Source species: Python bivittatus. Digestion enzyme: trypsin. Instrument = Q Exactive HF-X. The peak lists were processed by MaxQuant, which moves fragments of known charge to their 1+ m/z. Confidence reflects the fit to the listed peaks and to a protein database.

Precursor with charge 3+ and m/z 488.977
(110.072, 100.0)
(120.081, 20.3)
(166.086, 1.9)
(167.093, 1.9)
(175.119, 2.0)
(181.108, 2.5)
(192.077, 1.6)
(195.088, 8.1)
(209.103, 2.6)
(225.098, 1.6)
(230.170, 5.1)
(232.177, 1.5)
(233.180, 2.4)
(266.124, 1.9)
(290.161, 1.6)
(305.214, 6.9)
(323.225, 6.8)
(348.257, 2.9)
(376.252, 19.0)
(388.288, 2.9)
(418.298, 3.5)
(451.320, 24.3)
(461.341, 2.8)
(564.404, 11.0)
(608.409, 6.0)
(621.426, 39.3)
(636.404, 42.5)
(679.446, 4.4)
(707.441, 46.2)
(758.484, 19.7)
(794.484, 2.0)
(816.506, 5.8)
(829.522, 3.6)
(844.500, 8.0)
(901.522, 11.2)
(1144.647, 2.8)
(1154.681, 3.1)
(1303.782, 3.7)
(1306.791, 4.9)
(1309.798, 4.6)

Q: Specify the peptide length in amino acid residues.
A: Length: 8 residues.

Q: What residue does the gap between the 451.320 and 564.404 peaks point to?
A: The gap comes to 113.084. The residue that fits is leucine or isoleucine (L/I), residue mass 113.084.

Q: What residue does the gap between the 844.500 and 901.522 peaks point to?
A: The distance between the peaks is 57.022, which fits the residue mass of glycine (G), 57.021.

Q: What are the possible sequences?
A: [TMTpro]-ALFAHGLK[TMTpro]
Reliability: very high
Alternative assignments: -

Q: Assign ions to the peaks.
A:
  451.320 y1
  564.404 y2
  621.426 y3
  758.484 y4
  829.522 y5
  376.252 b1
  636.404 b3
  707.441 b4
  844.500 b5
  901.522 b6
  348.257 a1
  461.341 a2
  608.409 a3
  679.446 a4
  816.506 a5
  167.093 int HG-CO
  181.108 int AH-CO
  195.088 int HG
  209.103 int AH
  266.124 int AHG
  110.072 immonium H
  120.081 immonium F
  305.214 intact tag

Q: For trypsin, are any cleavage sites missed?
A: No missed cleavages.

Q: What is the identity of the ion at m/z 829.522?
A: The peak at m/z 829.522 is the ion y5, which here means the last 5 residues (AHGLK), charge 1+.